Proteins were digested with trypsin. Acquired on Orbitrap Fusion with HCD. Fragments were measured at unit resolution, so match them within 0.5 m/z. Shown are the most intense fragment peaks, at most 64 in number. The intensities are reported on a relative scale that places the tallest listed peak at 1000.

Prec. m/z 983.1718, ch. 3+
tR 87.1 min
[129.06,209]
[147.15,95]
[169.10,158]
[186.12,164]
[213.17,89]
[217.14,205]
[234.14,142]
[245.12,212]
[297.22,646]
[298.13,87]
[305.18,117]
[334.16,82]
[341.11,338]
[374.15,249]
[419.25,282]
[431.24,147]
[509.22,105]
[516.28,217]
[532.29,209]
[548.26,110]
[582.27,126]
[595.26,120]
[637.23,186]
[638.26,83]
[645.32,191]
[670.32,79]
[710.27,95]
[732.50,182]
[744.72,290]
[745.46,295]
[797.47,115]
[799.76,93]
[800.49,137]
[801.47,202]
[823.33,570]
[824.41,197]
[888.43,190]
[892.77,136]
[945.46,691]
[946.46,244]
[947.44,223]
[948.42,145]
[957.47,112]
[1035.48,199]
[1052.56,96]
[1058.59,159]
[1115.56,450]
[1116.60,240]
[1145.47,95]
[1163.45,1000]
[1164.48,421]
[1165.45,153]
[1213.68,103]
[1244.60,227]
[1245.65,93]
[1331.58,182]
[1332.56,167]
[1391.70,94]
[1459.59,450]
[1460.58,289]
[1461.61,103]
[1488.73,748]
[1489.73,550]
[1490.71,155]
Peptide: KFFGDDLPDQPAQPFEGLGSGVIINASK - 90%
PTMs: none
Elemental formula: C134H203N33O42
Calculated monoisotopic mass: 2946.4763 Da
Precursor error: +5.8 ppm
Intensity explained: 67%
Bonds covered: 20 of 27
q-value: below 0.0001
Residues the ladder does not order: K1-D5, P8-D9, P11-A12, G21-V22
Marked peaks:
147.15 y(1)
234.14 y(2)
305.18 y(3)
419.25 y(4)
532.29 y(5)
645.32 y(6)
801.47 y(8)
888.43 y(9)
945.46 y(10)
1058.59 y(11)
1115.56 y(12)
1244.60 y(13)
1391.70 y(14)
1488.73 y(15)
744.72 y(15)²⁺
892.77 y(18)²⁺
957.47 y(19)²⁺
595.26 b(5)
710.27 b(6)
823.33 b(7)
1035.48 b(9)
1163.45 b(10)
582.27 b(10)²⁺
1331.58 b(12)
1459.59 b(13)
129.06 y(1)-H2O
217.14 y(2)-NH3
1145.47 b(10)-H2O
824.41 b(7) M+1
946.46 y(10) M+1
1116.60 y(12) M+1
1164.48 b(10) M+1
1245.65 y(13) M+1
1332.56 b(12) M+1
1460.58 b(13) M+1
1489.73 y(15) M+1